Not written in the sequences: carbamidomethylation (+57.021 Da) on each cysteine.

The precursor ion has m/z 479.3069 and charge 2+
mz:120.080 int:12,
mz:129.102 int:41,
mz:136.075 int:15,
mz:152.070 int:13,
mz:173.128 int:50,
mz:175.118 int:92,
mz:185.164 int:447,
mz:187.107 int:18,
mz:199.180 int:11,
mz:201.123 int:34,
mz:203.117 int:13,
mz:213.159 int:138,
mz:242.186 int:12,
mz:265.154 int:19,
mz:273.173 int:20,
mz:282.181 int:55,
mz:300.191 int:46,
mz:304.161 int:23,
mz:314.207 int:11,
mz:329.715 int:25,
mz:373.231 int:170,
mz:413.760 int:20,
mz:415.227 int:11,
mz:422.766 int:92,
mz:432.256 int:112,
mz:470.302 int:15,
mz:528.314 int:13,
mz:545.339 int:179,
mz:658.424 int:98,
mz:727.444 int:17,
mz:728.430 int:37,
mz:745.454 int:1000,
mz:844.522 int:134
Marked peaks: 173.128 int(SL-CO) | 175.118 y1 | 185.164 a2 | 187.107 int(VS) | 201.123 int(SL) | 213.159 b2 | 242.186 int(IK) | 273.173 y4++ | 282.181 b3-H2O | 300.191 b3 | 304.161 y2 | 314.207 int(SLI) | 329.715 y5++ | 373.231 y6++ | 413.760 y7-H2O++ | 415.227 y3-NH3 | 422.766 y7++ | 432.256 y3 | 470.302 p-H2O++ | 528.314 y4-NH3 | 545.339 y4 | 658.424 y5 | 727.444 y6-H2O | 728.430 y6-NH3 | 745.454 y6 | 844.522 y7
Possible sequences: {"IVSLIKER": 0.99}
Modifications: none
Chemical formula: C43H80N12O12
Theoretical neutral mass: 956.6019 Da
Error: -2.7 ppm
Cleavages seen: 7 of 7
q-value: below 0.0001
Neutral mass: 956.599 Da

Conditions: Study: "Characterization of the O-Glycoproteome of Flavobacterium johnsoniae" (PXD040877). The sample comes from Flavobacterium johnsoniae UW101. Experimental condition: strain: UW101; extract: SDS-PAGE gel bands, trypsin digest. The proteins had been digested by trypsin. Instrument of acquisition: Orbitrap Fusion Lumos.